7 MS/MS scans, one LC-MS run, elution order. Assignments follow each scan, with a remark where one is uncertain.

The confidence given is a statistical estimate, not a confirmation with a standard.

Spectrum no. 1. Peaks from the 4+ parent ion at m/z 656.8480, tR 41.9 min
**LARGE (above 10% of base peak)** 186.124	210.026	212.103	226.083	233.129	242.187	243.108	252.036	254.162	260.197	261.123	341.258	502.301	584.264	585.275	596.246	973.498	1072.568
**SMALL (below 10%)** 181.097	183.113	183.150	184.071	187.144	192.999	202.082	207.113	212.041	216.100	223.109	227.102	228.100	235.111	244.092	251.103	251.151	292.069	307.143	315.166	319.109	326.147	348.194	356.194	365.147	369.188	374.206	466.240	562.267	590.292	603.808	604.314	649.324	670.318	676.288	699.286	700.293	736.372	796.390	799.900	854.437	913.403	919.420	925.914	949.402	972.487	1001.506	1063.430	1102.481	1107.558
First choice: LKPYISFLNQC[Carbamidomethyl]RPLSASM[Oxidation]GNAIK
Confidence: about even
Identified fragments: b2 242.187; y2 260.197; b4 502.301; y6 649.324; y7 736.372

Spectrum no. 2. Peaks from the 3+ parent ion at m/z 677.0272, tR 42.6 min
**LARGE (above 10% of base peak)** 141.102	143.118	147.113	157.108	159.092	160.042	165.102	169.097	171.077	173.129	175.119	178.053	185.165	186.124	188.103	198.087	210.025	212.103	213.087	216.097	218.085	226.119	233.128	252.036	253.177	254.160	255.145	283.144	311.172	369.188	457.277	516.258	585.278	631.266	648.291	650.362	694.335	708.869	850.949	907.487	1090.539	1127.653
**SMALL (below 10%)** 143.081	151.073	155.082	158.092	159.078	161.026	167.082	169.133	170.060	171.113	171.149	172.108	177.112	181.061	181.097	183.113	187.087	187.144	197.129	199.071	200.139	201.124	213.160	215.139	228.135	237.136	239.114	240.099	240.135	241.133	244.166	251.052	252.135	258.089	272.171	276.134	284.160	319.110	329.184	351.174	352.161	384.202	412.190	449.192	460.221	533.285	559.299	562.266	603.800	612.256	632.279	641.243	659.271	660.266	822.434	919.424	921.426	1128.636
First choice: NTIGNIAVRPGLEGYAMPR
Confidence: almost certain
Identified fragments: y1-H2O 157.108; y1-NH3 158.092; y1 175.119; a2 188.103; b2-H2O 198.087; b2-NH3 199.071; b2 216.097; y2-H2O 254.160; y2-NH3 255.145; y2 272.171; b3-H2O 311.172; b3 329.184; y7++ 412.190; y8-NH3++ 460.221; y6 694.335; y13++ 708.869; y15++ 822.434; y16++ 850.949; y17++ 907.487; y8-NH3 919.424; y10 1090.539

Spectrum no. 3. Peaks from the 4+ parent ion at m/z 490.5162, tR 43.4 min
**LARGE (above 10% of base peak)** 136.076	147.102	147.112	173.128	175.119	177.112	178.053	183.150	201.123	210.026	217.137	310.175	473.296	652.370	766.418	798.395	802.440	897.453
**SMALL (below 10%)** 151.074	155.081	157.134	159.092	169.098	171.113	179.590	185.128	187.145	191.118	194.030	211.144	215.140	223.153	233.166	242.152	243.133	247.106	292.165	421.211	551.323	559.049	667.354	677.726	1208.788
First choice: VNGRPLEMIEPATLQYK
Confidence: highly likely
Identified fragments: Imm-Y 136.076; y1 147.112; y2-H2O 292.165; y2 310.175; y3-NH3 421.211; y4 551.323; y5 652.370; b7 766.418; y7-H2O 802.440; b8 897.453

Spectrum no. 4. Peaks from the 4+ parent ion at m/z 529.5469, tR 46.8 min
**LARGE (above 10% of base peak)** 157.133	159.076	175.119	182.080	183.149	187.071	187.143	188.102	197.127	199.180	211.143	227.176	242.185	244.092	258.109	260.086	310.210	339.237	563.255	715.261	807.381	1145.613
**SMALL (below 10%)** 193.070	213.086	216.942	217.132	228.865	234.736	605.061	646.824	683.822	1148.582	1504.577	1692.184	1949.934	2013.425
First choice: SGDAAIITLKPIKPFC[Carbamidomethyl]VER
Confidence: highly likely
Identified fragments: y1 175.119; internal GDA 244.092; internal DAA 258.109; b3 260.086; internal LKP 339.237; y4 563.255; y6 807.381; y9 1145.613

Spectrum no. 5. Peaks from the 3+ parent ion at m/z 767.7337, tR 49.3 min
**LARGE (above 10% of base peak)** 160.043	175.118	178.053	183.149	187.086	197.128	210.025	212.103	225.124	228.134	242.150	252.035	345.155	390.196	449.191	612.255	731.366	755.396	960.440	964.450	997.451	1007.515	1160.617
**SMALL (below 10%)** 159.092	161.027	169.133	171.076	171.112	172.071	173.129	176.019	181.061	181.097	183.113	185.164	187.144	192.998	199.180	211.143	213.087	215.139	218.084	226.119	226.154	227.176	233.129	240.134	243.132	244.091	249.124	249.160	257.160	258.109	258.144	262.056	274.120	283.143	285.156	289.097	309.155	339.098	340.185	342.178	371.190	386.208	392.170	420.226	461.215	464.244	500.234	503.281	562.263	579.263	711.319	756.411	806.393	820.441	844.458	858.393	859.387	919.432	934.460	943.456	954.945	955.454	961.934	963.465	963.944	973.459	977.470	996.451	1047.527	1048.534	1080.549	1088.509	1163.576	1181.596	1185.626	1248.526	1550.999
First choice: [Acetyl]-SIQEVRPNNTIYINNLNEK
Confidence: almost certain
Identified fragments: y3-NH3++ 187.086; a2 215.139; b2-H2O 225.124; b2 243.132; y2-H2O 258.144; b3 371.190; y3 390.196; b4 500.234; y4 503.281; y6 731.366; b6 755.396; y7 844.458; y8 1007.515; b9 1080.549; b10-H2O 1163.576; b10 1181.596

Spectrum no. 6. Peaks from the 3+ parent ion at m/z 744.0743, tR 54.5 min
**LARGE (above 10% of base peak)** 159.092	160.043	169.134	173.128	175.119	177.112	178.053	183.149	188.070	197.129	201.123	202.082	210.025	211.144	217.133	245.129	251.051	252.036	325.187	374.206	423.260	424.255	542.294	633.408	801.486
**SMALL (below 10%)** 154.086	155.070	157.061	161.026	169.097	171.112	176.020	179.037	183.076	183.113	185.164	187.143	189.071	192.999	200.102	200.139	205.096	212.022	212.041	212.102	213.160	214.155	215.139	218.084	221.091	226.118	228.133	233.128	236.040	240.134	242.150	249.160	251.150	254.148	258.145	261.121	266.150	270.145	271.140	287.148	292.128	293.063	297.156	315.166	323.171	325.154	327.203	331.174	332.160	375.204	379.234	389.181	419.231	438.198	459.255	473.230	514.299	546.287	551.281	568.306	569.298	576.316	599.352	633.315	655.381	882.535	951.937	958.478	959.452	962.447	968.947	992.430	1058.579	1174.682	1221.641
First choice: SNLGTIPVQVYGAEPAPIYIK
Confidence: highly likely
Identified fragments: b2 202.082; b3-H2O 297.156; b3 315.166; y3 423.260; b5 473.230; b6-H2O 568.306; b6-NH3 569.298; y5 633.408; y7 801.486; y10 1058.579; y11 1221.641

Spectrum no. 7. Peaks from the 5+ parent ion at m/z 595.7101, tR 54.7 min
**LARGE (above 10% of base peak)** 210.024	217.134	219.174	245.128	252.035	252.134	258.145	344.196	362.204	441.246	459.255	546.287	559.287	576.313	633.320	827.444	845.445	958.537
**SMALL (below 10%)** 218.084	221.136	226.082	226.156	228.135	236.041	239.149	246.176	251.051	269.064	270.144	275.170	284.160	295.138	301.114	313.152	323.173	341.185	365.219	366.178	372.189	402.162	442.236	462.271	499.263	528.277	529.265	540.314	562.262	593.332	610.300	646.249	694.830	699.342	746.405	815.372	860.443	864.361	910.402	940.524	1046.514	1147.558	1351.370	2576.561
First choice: KIGYNPATIPFVPVSGWTGENISSPSQK
Confidence: highly likely
Identified fragments: internal PF-CO 217.134; internal NI 228.135; internal PF 245.128; internal PAT-H2O 252.134; y2-NH3 258.145; internal PAT 270.144; y2 275.170; internal PVS 284.160; internal PSQ-H2O 295.138; internal GEN 301.114; internal PSQ 313.152; y3-H2O 344.196; y3 362.204; internal TGEN 402.162; y4-H2O 441.246; y4-NH3 442.236; y4 459.255; b4 462.271; y5-H2O 528.277; y5-NH3 529.265; internal PFVPV 540.314; y5 546.287; b5-NH3 559.287; b5 576.313; y6 633.320; y7 746.405; b8-H2O 827.444; b8 845.445; y8 860.443; b9-H2O 940.524; b9 958.537; y10 1046.514; y11 1147.558

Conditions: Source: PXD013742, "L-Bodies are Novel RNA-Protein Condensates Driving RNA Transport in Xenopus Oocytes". The sample originates from Xenopus laevis. Formaldehyde cross-linked oocyte lysate, Sephacryl S400 size-exclusion, immunoprecipitation of void fractions, tryptic digestion, C18 Sep-Pak desalting; 90 min reversed-phase C18 gradient on Agilent 1200 HPLC with Q Exactive Plus. The sample: material: oocyte lysate, cross-linked, size-exclusion void-volume fractions; time: stage II oocyte; treatment: control IgG immunoprecipitation. Digestion was done with trypsin.